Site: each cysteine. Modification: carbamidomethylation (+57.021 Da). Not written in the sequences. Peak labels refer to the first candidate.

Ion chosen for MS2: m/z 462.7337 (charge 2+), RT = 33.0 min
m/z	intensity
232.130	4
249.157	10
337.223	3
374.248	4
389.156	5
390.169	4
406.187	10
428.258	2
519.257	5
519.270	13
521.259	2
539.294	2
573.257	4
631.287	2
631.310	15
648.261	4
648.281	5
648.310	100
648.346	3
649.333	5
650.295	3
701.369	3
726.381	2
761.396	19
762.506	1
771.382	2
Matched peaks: 249.157: a2 | 389.156: y3-17 | 406.187: y3 | 519.270: y4 | 631.287: y5-17 | 648.310: y5 | 761.396: y6
Assignment: YIELCAR [very strong, 99%]
Modifications: only the fixed ones | Cleavages seen: 4 of 6 | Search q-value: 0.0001 | Observed mass: 923.453 Da | Order not fixed by the main ion series: C5-R7

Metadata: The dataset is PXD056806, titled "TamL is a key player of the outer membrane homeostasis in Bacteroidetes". The biological material was derived from Flavobacterium johnsoniae. Sample conditions: medium: CYE medium. Protein cleavage by trypsin. Analysis was carried out on timsTOF Pro.